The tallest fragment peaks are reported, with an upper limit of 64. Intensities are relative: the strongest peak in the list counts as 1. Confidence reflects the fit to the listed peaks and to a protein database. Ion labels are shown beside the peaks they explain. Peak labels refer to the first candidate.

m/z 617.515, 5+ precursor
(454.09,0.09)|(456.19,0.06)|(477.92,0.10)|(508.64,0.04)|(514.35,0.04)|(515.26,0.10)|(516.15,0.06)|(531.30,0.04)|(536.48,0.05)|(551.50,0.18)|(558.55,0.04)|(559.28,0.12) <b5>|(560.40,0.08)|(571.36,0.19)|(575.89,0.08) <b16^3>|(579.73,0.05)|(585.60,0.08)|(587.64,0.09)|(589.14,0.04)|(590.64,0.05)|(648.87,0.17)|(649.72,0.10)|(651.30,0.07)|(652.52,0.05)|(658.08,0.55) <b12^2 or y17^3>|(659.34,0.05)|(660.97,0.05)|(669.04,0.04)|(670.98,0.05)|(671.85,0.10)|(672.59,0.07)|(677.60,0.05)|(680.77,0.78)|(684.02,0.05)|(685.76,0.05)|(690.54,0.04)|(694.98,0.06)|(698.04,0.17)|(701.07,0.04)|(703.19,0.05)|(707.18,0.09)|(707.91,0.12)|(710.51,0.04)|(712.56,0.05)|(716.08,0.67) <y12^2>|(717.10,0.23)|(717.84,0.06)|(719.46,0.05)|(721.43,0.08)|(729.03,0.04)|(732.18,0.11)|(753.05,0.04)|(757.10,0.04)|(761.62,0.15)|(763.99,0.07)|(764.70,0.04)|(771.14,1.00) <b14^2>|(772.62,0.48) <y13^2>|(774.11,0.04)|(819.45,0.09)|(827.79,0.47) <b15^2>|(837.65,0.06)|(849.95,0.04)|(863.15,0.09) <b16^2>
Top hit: DLSSRGVHFLDSPELANQC(+57.02)GLSRKHIF
Chance of being right: 90%
Theoretical neutral mass: 3082.5407 Da; Explained intensity: 42%; From protein: Putative aryl-alcohol dehydrogenase C977.14c (SPAC977.14c, Q9P7U2); Protein positions: 110-136

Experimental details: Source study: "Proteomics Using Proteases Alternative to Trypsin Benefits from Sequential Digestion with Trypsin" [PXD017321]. The origin of the sample is Schizosaccharomyces pombe OY26. Sample conditions: strain: oy26; material: whole cell lysate; extract: in-gel digest with AspN. enzyme=Asp-N. Note that the data were acquired on LTQ Orbitrap Elite with CID fragmentation. Fragment m/z values are accurate only to about 0.5.